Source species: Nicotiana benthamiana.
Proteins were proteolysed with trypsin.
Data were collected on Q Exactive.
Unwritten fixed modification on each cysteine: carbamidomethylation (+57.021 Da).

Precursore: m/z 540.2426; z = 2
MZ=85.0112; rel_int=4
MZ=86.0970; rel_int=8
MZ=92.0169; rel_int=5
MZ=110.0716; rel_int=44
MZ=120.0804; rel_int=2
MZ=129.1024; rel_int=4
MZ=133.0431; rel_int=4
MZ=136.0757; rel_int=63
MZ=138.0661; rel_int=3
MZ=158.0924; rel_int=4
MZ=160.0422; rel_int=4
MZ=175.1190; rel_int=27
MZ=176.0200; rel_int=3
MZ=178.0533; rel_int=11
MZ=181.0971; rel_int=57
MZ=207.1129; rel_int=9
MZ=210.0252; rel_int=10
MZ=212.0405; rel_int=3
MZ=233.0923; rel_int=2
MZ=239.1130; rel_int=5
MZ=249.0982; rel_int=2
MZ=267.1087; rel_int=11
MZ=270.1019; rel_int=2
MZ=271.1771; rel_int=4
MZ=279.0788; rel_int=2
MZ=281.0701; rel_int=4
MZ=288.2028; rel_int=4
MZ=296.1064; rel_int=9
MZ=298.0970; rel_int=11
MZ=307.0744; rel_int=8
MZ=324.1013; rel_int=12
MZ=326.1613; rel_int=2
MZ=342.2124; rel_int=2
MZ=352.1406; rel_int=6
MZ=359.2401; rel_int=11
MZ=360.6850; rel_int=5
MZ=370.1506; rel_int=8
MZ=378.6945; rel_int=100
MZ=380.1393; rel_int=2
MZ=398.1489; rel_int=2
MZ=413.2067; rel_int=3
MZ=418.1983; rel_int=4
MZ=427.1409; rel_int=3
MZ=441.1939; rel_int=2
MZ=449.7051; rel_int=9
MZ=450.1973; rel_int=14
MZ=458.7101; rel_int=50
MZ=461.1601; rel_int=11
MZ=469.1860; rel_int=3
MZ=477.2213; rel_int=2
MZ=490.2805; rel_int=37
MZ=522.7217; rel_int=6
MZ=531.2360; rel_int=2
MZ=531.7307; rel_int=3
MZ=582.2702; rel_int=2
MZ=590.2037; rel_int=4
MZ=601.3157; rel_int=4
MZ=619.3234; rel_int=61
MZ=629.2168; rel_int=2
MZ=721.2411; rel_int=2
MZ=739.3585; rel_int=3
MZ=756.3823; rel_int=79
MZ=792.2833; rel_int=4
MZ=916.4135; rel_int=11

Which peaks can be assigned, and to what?
ion	m/z
y1	175.1190
y2	288.2028
y3	359.2401
y4	490.2805
y5	619.3234
y6	756.3823
y6(2+)	378.6945
y7	916.4135
y7(2+)	458.7101
b2	324.1013
b3	461.1601
b4	590.2037
b5	721.2411
b6	792.2833
y1-17	158.0924
y2-17	271.1771
y3-17	342.2124
y5-18	601.3157
y6-17	739.3585
y7-18(2+)	449.7051
y7-17(2+)	450.1973
a2	296.1064
prec-18(2+)	531.2360
prec-17(2+)	531.7307
int(HE-28)	239.1130
int(HE-18)	249.0982
int(HE)	267.1087
int(CH-28)	270.1019
int(CH)	298.0970
int(HEM-18)	380.1393
int(HEM)	398.1489
int(CHE)	427.1409
int(HEMA)	469.1860
L/I immonium	86.0970
H immonium	110.0716
C(cam) immonium	133.0431
Y immonium	136.0757

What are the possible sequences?
YCHEMALR
Est. probability: 99%

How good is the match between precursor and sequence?
Calculation gives m/z 540.2417, hence an error of +1.7 ppm.